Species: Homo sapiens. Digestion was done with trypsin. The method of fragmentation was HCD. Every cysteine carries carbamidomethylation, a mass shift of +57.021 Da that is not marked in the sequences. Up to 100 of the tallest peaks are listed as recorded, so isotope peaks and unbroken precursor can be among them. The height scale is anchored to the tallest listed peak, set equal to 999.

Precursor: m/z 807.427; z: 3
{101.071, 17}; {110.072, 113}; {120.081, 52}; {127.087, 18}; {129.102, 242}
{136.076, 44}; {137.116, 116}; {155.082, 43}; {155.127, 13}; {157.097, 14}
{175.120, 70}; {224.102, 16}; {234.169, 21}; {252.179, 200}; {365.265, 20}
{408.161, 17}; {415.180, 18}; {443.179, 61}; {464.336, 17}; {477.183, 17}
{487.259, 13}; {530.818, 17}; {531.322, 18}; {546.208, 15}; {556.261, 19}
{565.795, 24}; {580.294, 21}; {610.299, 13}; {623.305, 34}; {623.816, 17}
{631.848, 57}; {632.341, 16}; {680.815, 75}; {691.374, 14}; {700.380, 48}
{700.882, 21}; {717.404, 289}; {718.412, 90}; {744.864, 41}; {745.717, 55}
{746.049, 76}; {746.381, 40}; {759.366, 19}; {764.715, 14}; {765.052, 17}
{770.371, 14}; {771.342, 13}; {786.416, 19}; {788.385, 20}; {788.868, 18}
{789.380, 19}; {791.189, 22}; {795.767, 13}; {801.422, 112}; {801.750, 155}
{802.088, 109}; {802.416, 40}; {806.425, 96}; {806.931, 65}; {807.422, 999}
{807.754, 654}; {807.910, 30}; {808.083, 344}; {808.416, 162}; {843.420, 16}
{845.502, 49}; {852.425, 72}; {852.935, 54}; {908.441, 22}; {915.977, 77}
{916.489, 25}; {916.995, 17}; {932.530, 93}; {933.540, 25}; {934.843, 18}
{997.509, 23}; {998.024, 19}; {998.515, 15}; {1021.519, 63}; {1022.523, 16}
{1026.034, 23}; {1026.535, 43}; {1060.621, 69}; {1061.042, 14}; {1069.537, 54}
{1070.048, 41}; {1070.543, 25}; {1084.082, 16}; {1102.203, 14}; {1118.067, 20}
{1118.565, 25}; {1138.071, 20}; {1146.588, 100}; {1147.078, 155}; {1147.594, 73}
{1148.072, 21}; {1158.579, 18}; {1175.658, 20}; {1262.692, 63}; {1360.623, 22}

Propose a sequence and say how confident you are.
1) KGPSGYGFNLHSDKSKPGQFIR (very likely)

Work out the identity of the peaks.
y1 (175.120), y6 (717.404), y7 (845.502), y8 (932.530), y9 (1060.621), y9^2+ (530.818), y10 (1175.658), y11 (1262.692), y11^2+ (631.848), y12^2+ (700.380), y16^2+ (915.977), y17^2+ (997.509), y18^2+ (1026.034), y19^2+ (1069.537), y20^2+ (1118.067), y20^3+ (745.717), y21^2+ (1146.588), b9 (908.441), b10 (1021.519), b11 (1158.579), b12^2+ (623.305), b13 (1360.623), b13^2+ (680.815), b14^2+ (744.864), b15^2+ (788.385), b16^2+ (852.425), y12-H2O^2+ (691.374), y19-NH3^2+ (1061.042), y21-NH3^2+ (1138.071), b16-H2O^2+ (843.420), precursor-H2O^3+ (801.422), precursor^3+ (807.422), GP-CO internal (127.087), GP internal (155.082), immonium Q (101.071), immonium H (110.072), immonium F (120.081), immonium Y (136.076), y9^2+ isotope (531.322), y12^2+ isotope (700.882), y6 isotope (718.412), y20^3+ isotope (746.049), y20^3+ 2nd isotope (746.381), precursor-H2O^3+ isotope (801.750), precursor-H2O^3+ 2nd isotope (802.088), precursor-H2O^3+ 3rd isotope (802.416), precursor^3+ isotope (807.754), precursor^3+ 2nd isotope (808.083), precursor^3+ 3rd isotope (808.416), y8 isotope (933.540), b10 isotope (1022.523), y18^2+ isotope (1026.535), y19^2+ isotope (1070.048), y19^2+ 2nd isotope (1070.543), y20^2+ isotope (1118.565)